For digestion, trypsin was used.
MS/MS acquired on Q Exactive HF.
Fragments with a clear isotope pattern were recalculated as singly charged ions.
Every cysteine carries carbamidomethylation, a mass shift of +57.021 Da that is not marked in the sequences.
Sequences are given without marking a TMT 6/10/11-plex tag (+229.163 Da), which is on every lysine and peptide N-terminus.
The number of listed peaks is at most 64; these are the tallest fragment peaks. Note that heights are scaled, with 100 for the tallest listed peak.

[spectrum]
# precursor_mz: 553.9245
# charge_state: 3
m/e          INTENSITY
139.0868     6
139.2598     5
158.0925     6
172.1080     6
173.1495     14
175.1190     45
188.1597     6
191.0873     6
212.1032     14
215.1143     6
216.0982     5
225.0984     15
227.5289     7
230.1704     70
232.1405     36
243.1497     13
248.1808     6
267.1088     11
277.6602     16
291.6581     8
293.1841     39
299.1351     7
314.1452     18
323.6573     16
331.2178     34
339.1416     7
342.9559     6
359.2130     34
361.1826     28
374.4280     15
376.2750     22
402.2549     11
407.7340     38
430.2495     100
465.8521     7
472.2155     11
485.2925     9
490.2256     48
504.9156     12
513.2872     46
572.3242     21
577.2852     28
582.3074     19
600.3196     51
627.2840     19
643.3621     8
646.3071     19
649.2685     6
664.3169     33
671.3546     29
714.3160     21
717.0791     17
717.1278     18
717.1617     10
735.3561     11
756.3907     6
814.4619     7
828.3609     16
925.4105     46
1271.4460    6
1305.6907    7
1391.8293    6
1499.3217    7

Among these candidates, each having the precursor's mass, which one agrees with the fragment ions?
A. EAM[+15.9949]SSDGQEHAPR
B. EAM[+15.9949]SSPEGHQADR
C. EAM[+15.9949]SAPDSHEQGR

EAM[+15.9949]SAPDSHEQGR, candidate C.

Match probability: 0.95
Annotated peaks:
430.2495,b2
230.1704,intact tag
600.3196,b4-CH4SO
925.4105,y8
513.2872,b3-CH4SO
175.1190,y1
232.1405,y2
331.2178,a1
359.2130,b1
664.3169,b4
671.3546,b5-CH4SO
577.2852,b3
646.3071,b4-H2O
828.3609,y7
472.2155,y4-NH3
402.2549,a2
735.3561,b5
158.0925,y1-NH3
215.1143,y2-NH3